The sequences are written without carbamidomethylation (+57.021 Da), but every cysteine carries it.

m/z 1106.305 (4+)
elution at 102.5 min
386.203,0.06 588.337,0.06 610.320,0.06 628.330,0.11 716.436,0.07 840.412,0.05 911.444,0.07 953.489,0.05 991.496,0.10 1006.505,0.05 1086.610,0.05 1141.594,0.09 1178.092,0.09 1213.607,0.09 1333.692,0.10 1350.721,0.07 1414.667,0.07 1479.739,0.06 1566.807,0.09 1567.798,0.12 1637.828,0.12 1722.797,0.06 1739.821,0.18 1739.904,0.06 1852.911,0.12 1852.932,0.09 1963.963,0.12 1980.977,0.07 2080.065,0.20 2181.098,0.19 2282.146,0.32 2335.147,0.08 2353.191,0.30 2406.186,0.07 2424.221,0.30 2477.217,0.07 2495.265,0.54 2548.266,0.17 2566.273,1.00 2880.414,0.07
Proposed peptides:
1. EIKQEPDLAENFQNTVAAAATTVQNTASETYEQLKEQLAK (99%)
Mods: none
Molecular formula: C190H305N51O70
Calculated mass: 4421.1874 Da
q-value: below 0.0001
Organism: Sordaria macrospora
Observed mass: 4421.191 Da
Peak assignments: [(386.203, "int KQE"), (588.337, "y5"), (610.320, "b5-H2O"), (628.330, "b5"), (716.436, "y6"), (840.412, "b7"), (953.489, "b8"), (991.496, "b18-NH3++"), (1006.505, "b9-H2O"), (1086.610, "y9"), (1141.594, "y20++"), (1333.692, "y11-NH3"), (1350.721, "y11"), (1414.667, "b12"), (1566.807, "y13"), (1567.798, "y13 M+1"), (1637.828, "y14"), (1739.821, "b15-H2O"), (1852.932, "y16"), (1963.963, "y17-NH3"), (1980.977, "y17"), (2080.065, "y18"), (2181.098, "y19"), (2282.146, "y20"), (2335.147, "y21-H2O"), (2353.191, "y21"), (2406.186, "y22-H2O"), (2424.221, "y22"), (2477.217, "y23-H2O"), (2495.265, "y23"), (2548.266, "y24-H2O"), (2566.273, "y24"), (2880.414, "y27")]

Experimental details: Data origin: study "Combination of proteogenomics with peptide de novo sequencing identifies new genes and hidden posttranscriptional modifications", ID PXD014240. The sample was prepared from Sordaria macrospora. Sample conditions: strain: R19027 (wild type); genotype: wild type; genome: PRJNA391581; material: mycelium; time: 7 days; medium: BMM liquid medium; method: trypsin digestion, pH 8. Enzymatic digestion was performed using trypsin.